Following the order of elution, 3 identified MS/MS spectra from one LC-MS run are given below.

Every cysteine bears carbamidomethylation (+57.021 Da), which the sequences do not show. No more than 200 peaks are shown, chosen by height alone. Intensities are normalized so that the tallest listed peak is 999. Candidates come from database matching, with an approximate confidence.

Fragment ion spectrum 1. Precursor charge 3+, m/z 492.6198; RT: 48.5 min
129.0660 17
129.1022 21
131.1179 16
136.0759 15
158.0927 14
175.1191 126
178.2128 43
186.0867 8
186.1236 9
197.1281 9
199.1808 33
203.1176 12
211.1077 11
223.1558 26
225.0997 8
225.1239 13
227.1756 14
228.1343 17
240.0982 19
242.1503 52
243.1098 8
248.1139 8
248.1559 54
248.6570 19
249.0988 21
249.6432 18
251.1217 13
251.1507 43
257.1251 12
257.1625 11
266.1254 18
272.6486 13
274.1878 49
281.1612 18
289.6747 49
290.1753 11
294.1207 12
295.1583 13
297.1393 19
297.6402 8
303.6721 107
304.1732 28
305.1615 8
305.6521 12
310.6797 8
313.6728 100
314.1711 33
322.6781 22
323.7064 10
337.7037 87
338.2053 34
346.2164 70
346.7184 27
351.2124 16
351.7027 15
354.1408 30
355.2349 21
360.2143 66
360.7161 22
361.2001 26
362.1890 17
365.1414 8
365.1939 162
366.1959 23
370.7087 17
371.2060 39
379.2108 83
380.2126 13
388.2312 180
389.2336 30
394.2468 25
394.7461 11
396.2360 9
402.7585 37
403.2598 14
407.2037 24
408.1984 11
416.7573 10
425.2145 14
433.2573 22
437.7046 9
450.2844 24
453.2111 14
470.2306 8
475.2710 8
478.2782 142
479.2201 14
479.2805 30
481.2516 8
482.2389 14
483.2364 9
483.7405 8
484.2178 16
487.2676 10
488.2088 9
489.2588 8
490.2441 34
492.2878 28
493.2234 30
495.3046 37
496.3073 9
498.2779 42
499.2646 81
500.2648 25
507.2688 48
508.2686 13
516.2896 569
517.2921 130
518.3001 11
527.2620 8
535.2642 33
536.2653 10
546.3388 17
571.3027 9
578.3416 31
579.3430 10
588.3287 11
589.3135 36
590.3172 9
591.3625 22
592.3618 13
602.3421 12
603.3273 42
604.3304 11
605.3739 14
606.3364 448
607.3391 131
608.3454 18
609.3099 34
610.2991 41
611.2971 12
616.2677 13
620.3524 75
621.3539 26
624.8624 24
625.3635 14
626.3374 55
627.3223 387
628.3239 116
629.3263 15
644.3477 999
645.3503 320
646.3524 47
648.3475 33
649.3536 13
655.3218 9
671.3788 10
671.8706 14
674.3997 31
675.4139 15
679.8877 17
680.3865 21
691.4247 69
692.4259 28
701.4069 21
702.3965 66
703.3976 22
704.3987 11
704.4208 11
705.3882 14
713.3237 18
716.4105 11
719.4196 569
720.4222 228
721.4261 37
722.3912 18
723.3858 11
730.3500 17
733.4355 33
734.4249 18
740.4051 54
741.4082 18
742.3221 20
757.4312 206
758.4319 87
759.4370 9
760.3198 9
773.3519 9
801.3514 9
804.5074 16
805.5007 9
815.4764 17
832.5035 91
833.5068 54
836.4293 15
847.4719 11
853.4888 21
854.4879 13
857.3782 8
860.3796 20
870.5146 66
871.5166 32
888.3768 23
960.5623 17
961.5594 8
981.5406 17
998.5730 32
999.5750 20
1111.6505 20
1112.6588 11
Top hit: VQHIQLLQQNVR (very high, 99%)
Error: +0.5 ppm | Precursor neutral mass: 1474.838 Da | Order not shown by the fragments: V1-Q2
Annotation: y1-NH3 (158.0927); y1 (175.1191); int LL-CO (199.1808); b2-NH3 (211.1077); int HI-CO (223.1558); int LL (227.1756); b2 (228.1343); int IQ (242.1503); int QN (243.1098); int HI (251.1507); int QQ (257.1251); y2-NH3 (257.1625); int QH (266.1254); y2 (274.1878); b5-NH3^2+ (295.1583); b5^2+ (303.6721); b5^2+ M+1 (304.1732); y5^2+ (322.6781); b6-H2O^2+ (351.2124); b6-NH3^2+ (351.7027); int IQL (355.2349); b6^2+ (360.2143); b6^2+ M+1 (360.7161); b3 (365.1939); b3 M+1 (366.1959); y6-NH3^2+ (370.7087); y3-NH3 (371.2060); int QHI (379.2108); int QHI M+1 (380.2126); y3 (388.2312); y3 M+1 (389.2336); b7^2+ (416.7573); a4 (450.2844); b4 (478.2782); b4 M+1 (479.2805); y4-H2O (498.2779); y4-NH3 (499.2646); y4-NH3 M+1 (500.2648); int QHIQ (507.2688); int QHIQ M+1 (508.2686); y4 (516.2896); y4 M+1 (517.2921); y4 M+2 (518.3001); a5 (578.3416); a5 M+1 (579.3430); b5-H2O (588.3287); b5-NH3 (589.3135); b5-NH3 M+1 (590.3172); b5 (606.3364); b5 M+1 (607.3391); b5 M+2 (608.3454); y10^2+ (624.8624); y10^2+ M+1 (625.3635); y5-NH3 (627.3223); y5-NH3 M+1 (628.3239); y5-NH3 M+2 (629.3263); y5 (644.3477); y5 M+1 (645.3503); y5 M+2 (646.3524); a6 (691.4247); a6 M+1 (692.4259); b6-H2O (701.4069); b6-NH3 (702.3965); b6-NH3 M+1 (703.3976); b6-NH3 M+2 (704.3987); b6 (719.4196); b6 M+1 (720.4222); b6 M+2 (721.4261); y6-NH3 (740.4051); y6-NH3 M+1 (741.4082); y6 (757.4312); y6 M+1 (758.4319); y6 M+2 (759.4370); a7 (804.5074); b7-NH3 (815.4764); b7 (832.5035); b7 M+1 (833.5068); y7-NH3 (853.4888); y7-NH3 M+1 (854.4879); y7 (870.5146); y7 M+1 (871.5166); b8 (960.5623); b8 M+1 (961.5594); y8-NH3 (981.5406); y8 (998.5730); y8 M+1 (999.5750); y9 (1111.6505); y9 M+1 (1112.6588)

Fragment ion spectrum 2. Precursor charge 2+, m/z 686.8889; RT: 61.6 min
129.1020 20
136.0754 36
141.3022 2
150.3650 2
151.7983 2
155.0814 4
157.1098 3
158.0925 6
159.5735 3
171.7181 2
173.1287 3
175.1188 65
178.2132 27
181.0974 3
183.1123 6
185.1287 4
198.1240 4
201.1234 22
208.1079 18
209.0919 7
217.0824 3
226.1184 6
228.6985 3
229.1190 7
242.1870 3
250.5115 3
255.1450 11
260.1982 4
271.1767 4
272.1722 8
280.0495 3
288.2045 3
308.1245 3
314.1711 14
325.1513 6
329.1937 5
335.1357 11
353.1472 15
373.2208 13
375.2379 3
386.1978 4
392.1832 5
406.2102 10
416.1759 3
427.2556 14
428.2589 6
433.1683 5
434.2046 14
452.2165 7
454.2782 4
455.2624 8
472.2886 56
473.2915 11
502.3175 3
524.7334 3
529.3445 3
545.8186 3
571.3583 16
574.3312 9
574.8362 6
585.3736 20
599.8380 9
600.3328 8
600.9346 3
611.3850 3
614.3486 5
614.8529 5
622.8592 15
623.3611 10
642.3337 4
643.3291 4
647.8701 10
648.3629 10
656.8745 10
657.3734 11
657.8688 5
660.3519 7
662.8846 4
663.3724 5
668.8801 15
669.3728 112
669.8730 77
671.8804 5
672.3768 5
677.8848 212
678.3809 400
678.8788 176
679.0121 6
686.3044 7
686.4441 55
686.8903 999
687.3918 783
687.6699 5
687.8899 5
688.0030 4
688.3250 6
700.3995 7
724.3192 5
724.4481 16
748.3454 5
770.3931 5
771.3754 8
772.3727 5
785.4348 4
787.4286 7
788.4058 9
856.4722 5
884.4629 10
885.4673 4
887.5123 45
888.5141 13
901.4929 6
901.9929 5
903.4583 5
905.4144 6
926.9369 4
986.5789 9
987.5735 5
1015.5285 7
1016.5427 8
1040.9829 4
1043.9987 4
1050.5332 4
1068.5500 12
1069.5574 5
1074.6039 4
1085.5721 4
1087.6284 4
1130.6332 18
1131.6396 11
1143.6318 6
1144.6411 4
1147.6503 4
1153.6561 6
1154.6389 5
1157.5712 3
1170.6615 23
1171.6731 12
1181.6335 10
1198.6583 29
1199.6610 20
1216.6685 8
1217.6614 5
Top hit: QPGSVYRLPSLR (very high, 99%)
Error: +0.7 ppm | Precursor neutral mass: 1371.763 Da | Order not shown by the fragments: S4-R7
Annotation: imm Y (136.0754); int PG (155.0814); y1-H2O (157.1098); y1-NH3 (158.0925); int SL-CO (173.1287); y1 (175.1188); int SL-H2O (183.1123); a2 (198.1240); int SL (201.1234); b2-H2O (208.1079); b2-NH3 (209.0919); b2 (226.1184); a3 (255.1450); y2-NH3 (271.1767); y2 (288.2045); b4-NH3 (353.1472); y3 (375.2379); b7-NH3^2+ (386.1978); b5-NH3 (452.2165); y4-H2O (454.2782); y4-NH3 (455.2624); y4 (472.2886); y4 M+1 (473.2915); y9^2+ (545.8186); y10^2+ (574.3312); y10^2+ M+1 (574.8362); y5 (585.3736); b11^2+ (599.8380); y11-NH3^2+ (614.3486); y11-NH3^2+ M+1 (614.8529); y11^2+ (622.8592); y11^2+ M+1 (623.3611); p-H2O^2+ (677.8848); p-NH3^2+ (678.3809); p-NH3^2+ M+1 (678.8788); p^2+ (686.8903); p^2+ M+1 (687.3918); p^2+ M+2 (687.8899); y6-NH3 (724.4481); b7-H2O (770.3931); b7-NH3 (771.3754); b7-NH3 M+1 (772.3727); b7 (788.4058); b8-NH3 (884.4629); b8-NH3 M+1 (885.4673); y7-NH3 (887.5123); y7-NH3 M+1 (888.5141); b8 (901.4929); y8-NH3 (986.5789); y8-NH3 M+1 (987.5735); b10-NH3 (1068.5500); b10-NH3 M+1 (1069.5574); b10 (1085.5721); y10-NH3 (1130.6332); y10-NH3 M+1 (1131.6396); y10 (1147.6503); a11 (1170.6615); a11 M+1 (1171.6731); b11-NH3 (1181.6335); b11 (1198.6583); b11 M+1 (1199.6610)

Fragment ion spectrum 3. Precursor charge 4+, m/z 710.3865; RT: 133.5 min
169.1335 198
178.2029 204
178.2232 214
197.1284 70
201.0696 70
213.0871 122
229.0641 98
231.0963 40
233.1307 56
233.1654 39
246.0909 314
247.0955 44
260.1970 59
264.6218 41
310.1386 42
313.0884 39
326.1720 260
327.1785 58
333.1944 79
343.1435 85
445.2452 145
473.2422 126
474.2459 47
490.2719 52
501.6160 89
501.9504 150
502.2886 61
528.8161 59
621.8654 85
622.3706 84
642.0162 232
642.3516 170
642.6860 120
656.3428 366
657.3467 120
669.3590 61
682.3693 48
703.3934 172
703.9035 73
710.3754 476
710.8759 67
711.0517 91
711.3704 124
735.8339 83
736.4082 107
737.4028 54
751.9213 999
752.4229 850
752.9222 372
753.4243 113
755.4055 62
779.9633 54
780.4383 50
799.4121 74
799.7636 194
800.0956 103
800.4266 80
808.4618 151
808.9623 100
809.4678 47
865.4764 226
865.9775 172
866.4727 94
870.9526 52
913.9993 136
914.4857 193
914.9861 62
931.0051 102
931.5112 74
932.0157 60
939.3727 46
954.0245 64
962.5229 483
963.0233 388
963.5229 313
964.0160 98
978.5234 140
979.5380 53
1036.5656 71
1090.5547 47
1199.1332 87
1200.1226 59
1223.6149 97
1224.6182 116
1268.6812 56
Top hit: VFKDVFLEMNIPYSVVRGEQVQLK (high, 90%)
Error: +0.7 ppm | Precursor neutral mass: 2837.517 Da | Order not shown by the fragments: V1-D4, V5-F6, L7-E8, S14-V15, V16-Q22, L23-K24
Annotation: y2 (260.1970); b4-NH3 (473.2422); b4-NH3 M+1 (474.2459); b4 (490.2719); y13^3+ (501.6160); y13^3+ M+1 (501.9504); y13^3+ M+2 (502.2886); y9^2+ (528.8161); y11^2+ (621.8654); y11^2+ M+1 (622.3706); y12^2+ (703.3934); b6 (736.4082); y13^2+ (751.9213); y13^2+ M+1 (752.4229); y13^2+ M+2 (752.9222); y13^2+ M+3 (753.4243); y14^2+ (808.4618); y14^2+ M+1 (808.9623); y14^2+ M+2 (809.4678); y15^2+ (865.4764); y15^2+ M+1 (865.9775); y15^2+ M+2 (866.4727); y16^2+ (931.0051); y16^2+ M+1 (931.5112); y16^2+ M+2 (932.0157); b8 (978.5234); b10 (1223.6149); b10 M+1 (1224.6182)

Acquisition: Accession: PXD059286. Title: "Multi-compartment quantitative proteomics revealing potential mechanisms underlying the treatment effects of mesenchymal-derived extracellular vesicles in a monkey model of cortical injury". The sample analysed here came from Macaca mulatta. Sample details: material: depleted plasma; health: cortical injury of primary motor cortex; time: 14 days after injury (before second infusion). Digestion protease: trypsin. MS instrument: Orbitrap Fusion Lumos | fragmentation: HCD.